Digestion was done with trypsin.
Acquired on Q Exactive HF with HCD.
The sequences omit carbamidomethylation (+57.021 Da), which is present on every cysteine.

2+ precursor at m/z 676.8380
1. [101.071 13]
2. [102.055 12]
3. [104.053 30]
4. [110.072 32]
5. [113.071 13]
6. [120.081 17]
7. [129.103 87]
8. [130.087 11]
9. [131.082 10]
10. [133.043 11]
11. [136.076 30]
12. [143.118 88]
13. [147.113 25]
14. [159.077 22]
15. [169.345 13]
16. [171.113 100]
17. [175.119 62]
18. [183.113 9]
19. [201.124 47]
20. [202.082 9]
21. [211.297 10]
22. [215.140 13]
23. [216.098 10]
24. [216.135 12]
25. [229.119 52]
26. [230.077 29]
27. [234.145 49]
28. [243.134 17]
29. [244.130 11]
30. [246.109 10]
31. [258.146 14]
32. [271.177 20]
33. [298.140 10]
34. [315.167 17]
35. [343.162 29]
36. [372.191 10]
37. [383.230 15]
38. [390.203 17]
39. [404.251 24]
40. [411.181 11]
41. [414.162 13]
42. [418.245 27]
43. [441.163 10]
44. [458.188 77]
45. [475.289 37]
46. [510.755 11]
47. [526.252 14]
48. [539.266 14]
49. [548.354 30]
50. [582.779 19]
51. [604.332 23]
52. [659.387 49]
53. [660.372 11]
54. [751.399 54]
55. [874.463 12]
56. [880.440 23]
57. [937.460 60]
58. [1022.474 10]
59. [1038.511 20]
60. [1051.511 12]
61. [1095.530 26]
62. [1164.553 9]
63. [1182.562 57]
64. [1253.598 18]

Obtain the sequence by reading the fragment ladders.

A neutral mass of 1351.661 Da follows from the precursor at m/z 676.8380 with charge 2+.

y series, C-terminal residue first, counted from water plus a proton (19.018):
y1 147.113: +128.095 = K
y2 234.145: +87.032 = S
y4 404.251: +170.106 = possibly A + V, or G + L/I (order not shown)
y5 475.289: +71.038 = A
y6 604.332: +129.043 = E
y7 751.399: +147.067 = F
y8 880.440: +129.041 = E
y9 937.460: +57.020 = G
y10 1038.511: +101.051 = T
y11 1095.530: +57.019 = G
y12 1182.562: +87.032 = S
y13 1253.598: +71.036 = A
MH+ - last y ion: 99.07 = V

b ladder as read from the N-terminus, with a proton (1.007) as the base:
b2 171.113: +170.106 = possibly A + V, or G + L/I (order not shown)
b3 258.146: +87.033 = S
b4 315.167: +57.021 = G

Result: VASGTGEFEA[170.106 Da]SK, incomplete where a mass is shown.

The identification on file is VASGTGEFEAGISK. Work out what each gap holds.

170.106 = GI (calculated 170.106)
The peptide's calculated mass is 1351.662 Da.

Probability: 0.99
Labelled peaks: y1 147.113, y2 234.145, y4 404.251, y5 475.289, y6 604.332, y7 751.399, y8 880.440, y9 937.460, y10 1038.511, y11 1095.530, y12 1182.562, y13 1253.598, b2 171.113, b3 258.146, b4 315.167, y1-H2O 129.103, y1-NH3 130.087, y2-H2O 216.135, y10-H2O++ 510.755, y11-H2O++ 539.266, y12-H2O 1164.553, y12-H2O++ 582.779, a2 143.118, int(AS-CO) 131.082, int(AS) 159.077, int(IS-H2O) 183.113, int(IS) 201.124, int(ASG) 216.098, int(SGT) 246.109, E immonium 102.055, F immonium 120.081